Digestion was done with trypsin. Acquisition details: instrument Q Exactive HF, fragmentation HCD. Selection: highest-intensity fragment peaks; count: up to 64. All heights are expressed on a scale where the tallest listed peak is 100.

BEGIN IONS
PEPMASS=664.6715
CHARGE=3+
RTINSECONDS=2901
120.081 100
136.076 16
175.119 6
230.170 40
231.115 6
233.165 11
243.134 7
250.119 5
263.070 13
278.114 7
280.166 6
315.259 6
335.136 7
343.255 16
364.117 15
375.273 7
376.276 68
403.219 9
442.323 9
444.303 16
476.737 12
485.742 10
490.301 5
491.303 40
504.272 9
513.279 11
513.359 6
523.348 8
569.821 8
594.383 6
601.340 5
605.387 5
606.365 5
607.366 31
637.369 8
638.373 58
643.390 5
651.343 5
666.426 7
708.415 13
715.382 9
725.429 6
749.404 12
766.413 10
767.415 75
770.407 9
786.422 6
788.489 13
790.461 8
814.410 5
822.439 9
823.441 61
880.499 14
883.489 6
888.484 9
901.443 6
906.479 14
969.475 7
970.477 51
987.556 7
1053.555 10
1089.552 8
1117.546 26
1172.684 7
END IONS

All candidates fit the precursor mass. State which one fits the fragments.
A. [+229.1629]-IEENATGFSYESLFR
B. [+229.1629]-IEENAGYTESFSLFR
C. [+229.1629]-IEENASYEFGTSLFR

Candidate A.

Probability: 99%
Fragment assignments: imm F = 120.081, cleaved tag = 230.170, b1 = 343.255, imm Y = 136.076, a2 = 444.303, b4 = 715.382, y7 = 901.443, b5 = 786.422, y1 = 175.119, a1 = 315.259, y6 = 814.410, y5 = 651.343, b3 = 601.340